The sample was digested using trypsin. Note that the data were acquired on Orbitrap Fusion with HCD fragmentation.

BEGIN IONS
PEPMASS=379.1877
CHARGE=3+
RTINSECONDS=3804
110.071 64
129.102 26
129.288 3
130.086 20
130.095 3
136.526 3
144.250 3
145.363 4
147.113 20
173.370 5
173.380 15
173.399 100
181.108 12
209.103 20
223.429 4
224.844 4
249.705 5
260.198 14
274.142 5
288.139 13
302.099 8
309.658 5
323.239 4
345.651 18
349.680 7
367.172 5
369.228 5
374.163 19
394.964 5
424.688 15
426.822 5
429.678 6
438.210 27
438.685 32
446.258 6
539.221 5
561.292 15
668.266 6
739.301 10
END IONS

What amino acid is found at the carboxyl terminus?
Lysine, K.

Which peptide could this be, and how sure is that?
HATGAHDGEIK - firm, 99%

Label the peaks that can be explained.
- 147.11: y1+
- 260.20: y2+
- 446.26: y4+
- 561.29: y5+
- 349.68: y6++
- 209.10: b2+
- 367.17: b4+
- 438.21: b5+
- 288.14: b6++
- 345.65: b7++
- 374.16: b8++
- 438.69: b9++
- 129.10: y1-H2O+
- 130.09: y1-NH3+
- 429.68: b9-H2O++
- 181.11: a2+
- 302.10: int(DGE)
- 110.07: imm H

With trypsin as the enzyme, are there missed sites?
No site was missed.